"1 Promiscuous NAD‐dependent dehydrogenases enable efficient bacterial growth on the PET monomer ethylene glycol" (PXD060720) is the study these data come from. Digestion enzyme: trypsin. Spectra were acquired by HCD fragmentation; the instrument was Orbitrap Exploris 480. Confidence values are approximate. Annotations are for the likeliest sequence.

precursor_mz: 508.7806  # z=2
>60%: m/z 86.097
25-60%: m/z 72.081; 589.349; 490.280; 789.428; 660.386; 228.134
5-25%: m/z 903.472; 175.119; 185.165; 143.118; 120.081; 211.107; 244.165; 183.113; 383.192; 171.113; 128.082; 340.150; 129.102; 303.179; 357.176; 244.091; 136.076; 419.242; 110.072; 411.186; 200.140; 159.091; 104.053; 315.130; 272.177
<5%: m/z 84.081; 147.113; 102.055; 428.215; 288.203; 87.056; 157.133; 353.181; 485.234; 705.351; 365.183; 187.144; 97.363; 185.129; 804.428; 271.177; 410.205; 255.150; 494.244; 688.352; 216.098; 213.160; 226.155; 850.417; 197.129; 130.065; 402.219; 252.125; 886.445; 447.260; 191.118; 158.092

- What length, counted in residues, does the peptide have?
  It has 9 residues.

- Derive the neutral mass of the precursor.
  1015.547 Da, obtained as 2 × (m/z − 1.00728).

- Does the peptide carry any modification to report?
  No, none.

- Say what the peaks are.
  175.119 → y1 +R
288.203 → y2 +L
419.242 → y3 +M
490.280 → y4 +A
589.349 → y5 +V
660.386 → y6 +A
789.428 → y7 +E
903.472 → y8 +N
228.134 → b2 +LN
357.176 → b3 +E
428.215 → b4 +A
158.092 → y1-NH3
271.177 → y2-NH3
402.219 → y3-NH3
886.445 → y8-NH3
211.107 → b2-NH3
340.150 → b3-NH3
410.205 → b4-H2O
411.186 → b4-NH3
200.140 → a2
143.118 → internal AV-CO
171.113 → internal AV
216.098 → internal NE-CO
244.091 → internal NE
315.130 → internal NEA
72.081 → immonium V
86.097 → immonium L/I
87.056 → immonium N
102.055 → immonium E
104.053 → immonium M

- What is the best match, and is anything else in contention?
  {"LNEAVAMLR": "99%"}

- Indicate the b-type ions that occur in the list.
  b2, b3 and b4.

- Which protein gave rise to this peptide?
  phosphoenolpyruvate--protein phosphotransferase (Pden_0863, A1B0D0), residues 222 to 230.